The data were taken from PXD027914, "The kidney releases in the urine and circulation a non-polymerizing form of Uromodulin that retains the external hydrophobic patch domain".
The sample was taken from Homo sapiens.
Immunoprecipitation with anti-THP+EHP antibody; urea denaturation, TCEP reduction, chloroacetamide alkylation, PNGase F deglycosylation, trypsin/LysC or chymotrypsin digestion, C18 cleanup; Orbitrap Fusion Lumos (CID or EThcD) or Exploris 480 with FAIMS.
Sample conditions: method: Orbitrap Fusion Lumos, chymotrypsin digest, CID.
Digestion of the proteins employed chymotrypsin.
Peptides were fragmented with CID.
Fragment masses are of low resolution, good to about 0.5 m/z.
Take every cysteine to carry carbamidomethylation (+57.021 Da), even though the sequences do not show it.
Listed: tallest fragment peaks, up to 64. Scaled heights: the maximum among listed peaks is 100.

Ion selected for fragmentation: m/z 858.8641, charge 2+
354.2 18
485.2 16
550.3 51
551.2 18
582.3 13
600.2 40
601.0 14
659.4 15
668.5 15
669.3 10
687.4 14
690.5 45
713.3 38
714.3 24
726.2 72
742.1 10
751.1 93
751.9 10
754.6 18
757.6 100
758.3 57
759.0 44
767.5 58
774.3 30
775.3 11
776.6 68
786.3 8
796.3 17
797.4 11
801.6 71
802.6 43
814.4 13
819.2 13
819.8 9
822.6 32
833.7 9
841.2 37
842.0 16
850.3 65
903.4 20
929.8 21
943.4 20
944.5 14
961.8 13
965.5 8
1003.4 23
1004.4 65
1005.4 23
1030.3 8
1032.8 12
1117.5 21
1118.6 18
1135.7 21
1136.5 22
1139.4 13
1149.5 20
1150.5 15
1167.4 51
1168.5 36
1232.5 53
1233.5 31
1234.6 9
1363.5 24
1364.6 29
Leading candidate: DTHMN(deam)ITESHPN(deam)ATF
Match probability: 99%
Other candidates: n/a
Formula: C72H105N19O28S
Calculated mass: 1715.7097 Da
Matched intensity: 50%
Measured neutral mass: 1715.714 Da
Order taken from the database: P11-N12, A13-F15
Peak annotations:
y5	550.3
y6	687.4
y7	774.3
y8	903.4
y9	1004.4
y10	1117.5
y11	1232.5
y12	1363.5
y13²⁺	751.1
y14²⁺	801.6
b3	354.2
b4	485.2
b5	600.2
b6	713.3
b7	814.4
b8	943.4
b9	1030.3
b10	1167.4
b12²⁺	690.5
b7-H2O	796.3
b10-H2O	1149.5
a7	786.3
a10	1139.4
y5 isotope	551.2
y7 isotope	775.3
b7-H2O isotope	797.4
b8 isotope	944.5
y9 isotope	1005.4
y10 isotope	1118.6
b10 isotope	1168.5
y11 isotope	1233.5